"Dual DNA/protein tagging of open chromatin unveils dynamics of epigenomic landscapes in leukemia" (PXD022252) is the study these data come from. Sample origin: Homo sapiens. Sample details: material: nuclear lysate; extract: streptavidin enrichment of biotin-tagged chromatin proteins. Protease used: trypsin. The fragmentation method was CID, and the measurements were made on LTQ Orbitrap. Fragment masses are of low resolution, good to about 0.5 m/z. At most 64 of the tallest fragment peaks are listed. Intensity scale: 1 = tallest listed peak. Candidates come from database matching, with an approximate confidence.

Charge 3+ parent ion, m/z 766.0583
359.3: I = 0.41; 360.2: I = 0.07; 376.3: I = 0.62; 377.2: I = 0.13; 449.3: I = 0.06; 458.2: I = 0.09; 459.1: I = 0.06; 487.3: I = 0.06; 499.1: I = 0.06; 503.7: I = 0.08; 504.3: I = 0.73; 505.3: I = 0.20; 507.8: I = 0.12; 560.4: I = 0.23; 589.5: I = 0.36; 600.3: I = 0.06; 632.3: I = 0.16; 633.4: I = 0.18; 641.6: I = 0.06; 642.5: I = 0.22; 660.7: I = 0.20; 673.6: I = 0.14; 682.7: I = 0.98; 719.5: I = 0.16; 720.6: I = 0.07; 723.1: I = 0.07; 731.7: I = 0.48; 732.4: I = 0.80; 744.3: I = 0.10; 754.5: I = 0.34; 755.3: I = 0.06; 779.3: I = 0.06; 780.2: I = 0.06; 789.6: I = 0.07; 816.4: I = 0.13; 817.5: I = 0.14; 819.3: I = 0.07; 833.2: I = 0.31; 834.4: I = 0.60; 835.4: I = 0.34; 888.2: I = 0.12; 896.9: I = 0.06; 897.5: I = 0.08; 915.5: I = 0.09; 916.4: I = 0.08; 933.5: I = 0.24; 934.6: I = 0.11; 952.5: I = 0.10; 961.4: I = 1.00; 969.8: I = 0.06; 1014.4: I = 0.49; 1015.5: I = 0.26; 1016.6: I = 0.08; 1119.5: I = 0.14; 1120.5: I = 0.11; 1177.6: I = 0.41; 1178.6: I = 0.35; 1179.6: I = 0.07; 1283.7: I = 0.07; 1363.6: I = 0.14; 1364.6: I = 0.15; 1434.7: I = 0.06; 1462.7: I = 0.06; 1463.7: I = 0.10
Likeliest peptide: [+229.1629]-EPGSGSGGGVYWVDSQQK[+229.1629]
Confidence: near certain
Error: -0.3 ppm | Cleavages seen: 12 of 17 | Source protein: Exosome complex component RRP40 (EXOSC3, Q9NQT5) | Residues: 90-107 | Organism: Homo sapiens | Measured neutral mass: 2295.153 Da
Identified fragments: {"b1+": 359.3, "y1+": 376.3, "y1+ iso1": 377.2, "b9-H2O++": 449.3, "b9++": 458.2, "y2-NH3+": 487.3, "y2+": 504.3, "y2+ iso1": 505.3, "b10++": 507.8, "y7++": 560.4, "b11++": 589.5, "b4+": 600.3, "y3+": 632.3, "b12-H2O++": 673.6, "b12++": 682.7, "y4+": 719.5, "y4+ iso1": 720.6, "b13-H2O++": 723.1, "b13++": 731.7, "b6+": 744.3, "b14++": 789.6, "y5-H2O+": 816.4, "y5-NH3+": 817.5, "b15++": 833.2, "y5+": 834.4, "y5+ iso1": 835.4, "b16-H2O++": 888.2, "b16++": 896.9, "b9+ or y6-H2O+": 915.5, "y6+": 933.5, "y6+ iso1": 934.6, "b17++": 961.4, "y17++": 969.8, "b10+": 1014.4, "b10+ iso1": 1015.5, "y7+": 1119.5, "y7+ iso1": 1120.5, "b11+": 1177.6, "b11+ iso1": 1178.6, "b12+": 1363.6, "b13+": 1462.7}